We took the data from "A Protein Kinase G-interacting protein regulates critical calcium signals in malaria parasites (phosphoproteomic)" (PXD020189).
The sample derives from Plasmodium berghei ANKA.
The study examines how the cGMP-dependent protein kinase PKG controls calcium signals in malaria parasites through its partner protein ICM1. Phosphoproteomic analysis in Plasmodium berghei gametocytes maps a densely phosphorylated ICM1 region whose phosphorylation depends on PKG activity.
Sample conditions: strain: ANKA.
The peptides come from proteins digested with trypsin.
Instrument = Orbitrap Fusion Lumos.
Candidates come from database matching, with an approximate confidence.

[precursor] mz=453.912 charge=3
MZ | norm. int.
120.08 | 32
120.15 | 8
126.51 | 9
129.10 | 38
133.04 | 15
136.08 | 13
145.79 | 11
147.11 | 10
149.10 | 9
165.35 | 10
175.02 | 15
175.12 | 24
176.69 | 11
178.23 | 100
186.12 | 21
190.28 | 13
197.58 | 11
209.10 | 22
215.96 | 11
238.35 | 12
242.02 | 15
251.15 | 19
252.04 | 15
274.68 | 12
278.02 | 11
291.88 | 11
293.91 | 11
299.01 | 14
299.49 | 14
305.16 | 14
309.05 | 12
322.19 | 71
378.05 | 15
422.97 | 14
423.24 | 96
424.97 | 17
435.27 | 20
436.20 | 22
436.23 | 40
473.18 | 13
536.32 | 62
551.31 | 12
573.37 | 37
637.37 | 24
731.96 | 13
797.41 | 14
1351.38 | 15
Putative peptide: IAHIQC(cam)TLTFR
Reliability: 0.99
Mods: carbamidomethylation on C6
Elemental formula: C60H98N18O16S
Share of listed intensity explained: 36%
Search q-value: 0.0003
Assignments: 120.08 immonium F | 133.04 immonium C(cam) | 175.12 y1 | 305.16 y2-NH3 | 322.19 b3 | 423.24 y3 | 435.27 b4 | 536.32 y4 | 637.37 y5 | 797.41 y6